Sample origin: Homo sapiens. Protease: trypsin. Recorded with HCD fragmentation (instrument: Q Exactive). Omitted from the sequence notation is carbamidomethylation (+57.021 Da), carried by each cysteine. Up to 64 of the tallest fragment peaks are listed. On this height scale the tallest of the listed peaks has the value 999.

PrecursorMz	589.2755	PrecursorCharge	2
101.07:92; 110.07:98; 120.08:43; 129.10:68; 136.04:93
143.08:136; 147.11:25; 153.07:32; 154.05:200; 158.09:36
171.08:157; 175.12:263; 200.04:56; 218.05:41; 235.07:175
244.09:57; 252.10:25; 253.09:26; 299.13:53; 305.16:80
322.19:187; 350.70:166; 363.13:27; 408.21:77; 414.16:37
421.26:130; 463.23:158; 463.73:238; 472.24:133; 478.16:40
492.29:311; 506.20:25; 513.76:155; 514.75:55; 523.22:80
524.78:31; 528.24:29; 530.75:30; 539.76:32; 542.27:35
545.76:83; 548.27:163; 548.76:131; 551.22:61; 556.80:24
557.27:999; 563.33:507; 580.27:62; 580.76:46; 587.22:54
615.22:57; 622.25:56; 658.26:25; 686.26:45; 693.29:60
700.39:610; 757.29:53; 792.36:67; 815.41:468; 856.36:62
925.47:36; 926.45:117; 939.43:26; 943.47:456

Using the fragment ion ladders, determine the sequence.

The 2+ precursor ion, m/z 589.2755, has neutral mass 1176.536 Da.

y series, C-terminal end first, starting from the mass of water plus a proton (19.018):
y1 175.12: +156.10 = R
y2 322.19: +147.07 = F
y3 421.26: +99.07 = V
y4 492.29: +71.03 = A
y5 563.33: +71.04 = A
y6 700.39: +137.06 = H
y7 815.41: +115.02 = tentatively D
y8 943.47: +128.06 = Q
Step from the final y ion to the whole peptide (MH+): 234.07 = a gap consistent with M(+15.99) + S

b ions: N-terminus first, starting mass one proton (1.007):
b2 235.07: +234.06 = a gap consistent with M(+15.99) + S
b3 363.13: +128.06 = Q
b4 478.16: +115.03 = tentatively D
b5 615.22: +137.06 = H
b6 686.26: +71.04 = A
b7 757.29: +71.03 = A
b8 856.36: +99.07 = V
From the last b ion to the whole peptide (MH+, less water): 303.17 = a gap consistent with F + R

Sequence with mass gaps: [gap 234.06]Q[gap 115.03]HAAVFR.

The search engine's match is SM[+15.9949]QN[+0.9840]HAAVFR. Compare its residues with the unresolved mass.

SM[+15.9949] weighs 234.067, for the gap of 234.06.
N[+0.9840] weighs 115.027, for the gap of 115.03.
Whole peptide: calculated 1176.535 Da, measured 1176.536.

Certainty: firm
Ion assignments:
y1: 175.12
y2: 322.19
y3: 421.26
y4: 492.29
y5: 563.33
y6: 700.39
y6^2: 350.70
y7: 815.41
y7^2: 408.21
y8: 943.47
y8^2: 472.24
y9^2: 545.76
b2: 235.07
b3: 363.13
b4: 478.16
b5: 615.22
b6: 686.26
b7: 757.29
b8: 856.36
y1-NH3: 158.09
y2-NH3: 305.16
y8-NH3: 926.45
y8-NH3^2: 463.73
y9-CH4SO^2: 513.76
b2-CH4SO: 171.08
b3-CH4SO: 299.13
b4-CH4SO: 414.16
b5-CH4SO: 551.22
b7-CH4SO: 693.29
b8-CH4SO: 792.36
b9-CH4SO: 939.43
a5: 587.22
a6: 658.26
precursor-CH4SO^2: 557.27
precursor-H2O^2: 580.27
precursor-NH3^2: 580.76
int(AA): 143.08
int(QN[+0.9840]): 244.09
int(N[+0.9840]H): 253.09
immonium Q: 101.07
immonium H: 110.07
immonium F: 120.08